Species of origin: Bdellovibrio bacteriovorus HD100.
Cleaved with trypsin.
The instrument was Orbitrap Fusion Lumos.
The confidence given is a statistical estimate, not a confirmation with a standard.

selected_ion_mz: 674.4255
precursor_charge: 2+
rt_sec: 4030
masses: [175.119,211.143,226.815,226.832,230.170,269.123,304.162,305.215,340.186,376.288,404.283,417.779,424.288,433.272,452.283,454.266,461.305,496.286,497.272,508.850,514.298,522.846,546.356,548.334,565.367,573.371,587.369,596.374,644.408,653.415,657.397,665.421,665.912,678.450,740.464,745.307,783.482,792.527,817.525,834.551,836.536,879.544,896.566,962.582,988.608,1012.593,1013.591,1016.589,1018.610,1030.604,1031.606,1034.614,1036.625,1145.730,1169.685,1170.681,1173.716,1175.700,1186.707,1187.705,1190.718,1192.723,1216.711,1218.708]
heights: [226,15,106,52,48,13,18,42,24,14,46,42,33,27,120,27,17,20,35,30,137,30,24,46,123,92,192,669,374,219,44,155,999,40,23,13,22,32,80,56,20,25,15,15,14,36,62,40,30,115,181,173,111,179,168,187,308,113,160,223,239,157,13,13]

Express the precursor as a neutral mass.
The expression (m/z − 1.00728) × 2 evaluates to 1346.836 Da.

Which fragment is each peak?
175.119 -> y1; 304.162 -> y2; 305.215 -> whole tag; 340.186 -> internal PLE; 417.779 -> b4^2; 424.288 -> a1; 452.283 -> b1; 496.286 -> y4-18; 497.272 -> y4-17; 514.298 -> y4; 522.846 -> b6^2; 565.367 -> b2; 587.369 -> b7^2; 665.421 -> prec-18^2; 665.912 -> prec-17^2; 678.450 -> b3; 783.482 -> y6; 817.525 -> b4-17; 834.551 -> b4; 879.544 -> y7-17; 896.566 -> y7

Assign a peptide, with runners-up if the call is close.
(tmtpro)-FIIRPLER
Confidence: very high

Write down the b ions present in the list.
b1, b2, b3, b4, b6 and b7.

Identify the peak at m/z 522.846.
m/z 522.846 = b6^2; the first 6 residues (FIIRPL), charge 2+.